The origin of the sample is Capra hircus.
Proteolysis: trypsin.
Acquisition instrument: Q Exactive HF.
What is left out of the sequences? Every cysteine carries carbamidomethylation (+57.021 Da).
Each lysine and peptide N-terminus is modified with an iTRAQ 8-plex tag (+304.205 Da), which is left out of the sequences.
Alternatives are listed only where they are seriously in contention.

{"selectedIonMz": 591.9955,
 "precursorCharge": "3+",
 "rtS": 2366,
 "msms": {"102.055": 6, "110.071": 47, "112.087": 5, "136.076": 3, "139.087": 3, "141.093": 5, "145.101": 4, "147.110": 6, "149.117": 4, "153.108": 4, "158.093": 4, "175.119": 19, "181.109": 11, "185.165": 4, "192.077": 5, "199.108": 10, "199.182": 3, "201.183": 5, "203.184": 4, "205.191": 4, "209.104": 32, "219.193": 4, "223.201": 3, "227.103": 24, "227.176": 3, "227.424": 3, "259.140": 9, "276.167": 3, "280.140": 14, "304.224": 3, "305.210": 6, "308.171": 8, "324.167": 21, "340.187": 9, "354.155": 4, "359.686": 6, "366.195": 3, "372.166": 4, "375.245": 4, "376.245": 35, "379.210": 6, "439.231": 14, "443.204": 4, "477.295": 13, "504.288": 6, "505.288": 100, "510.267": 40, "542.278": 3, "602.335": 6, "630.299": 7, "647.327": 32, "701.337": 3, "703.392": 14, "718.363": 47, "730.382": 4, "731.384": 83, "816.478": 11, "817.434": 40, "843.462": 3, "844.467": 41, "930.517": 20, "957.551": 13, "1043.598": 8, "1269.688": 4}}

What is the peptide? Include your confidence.
AEPELLVAHAYTR (confidence 99%)

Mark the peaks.
b2 (505.288), b4 (731.384), y6 (718.363), imm(H) (110.071), b5 (844.467), y7 (817.434), y4 (510.267), b1 (376.245), y5 (647.327), internal AH (209.104), internal EP (227.103), y5^2 (324.167), y8 (930.517), y1 (175.119), internal AHA (280.140), a4 (703.392), y3 (439.231), a2 (477.295), b6 (957.551), internal AH-28 (181.109), a5 (816.478), internal EP-28 (199.108), internal PEL (340.187), y2-17 (259.140), internal VAH (308.171), y9 (1043.598), y5-17 (630.299), y6^2 (359.686), imm(E) (102.055), internal VAHA (379.210), imm(R-17) (112.087), internal AHAY (443.204), internal HAY (372.166), y1-17 (158.093), y11 (1269.688), y2 (276.167), y6-17 (701.337), internal LL-28 (199.182), imm(Y) (136.076), internal LL (227.176)

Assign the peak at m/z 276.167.
That's y2 at m/z 276.167, in other words the last 2 residues (TR), charge 1+.

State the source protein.
Heme oxygenase 1 (A0A8C2NUM6), residues 124 to 136 (shared; other genes: 3).

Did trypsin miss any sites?
Count: 0.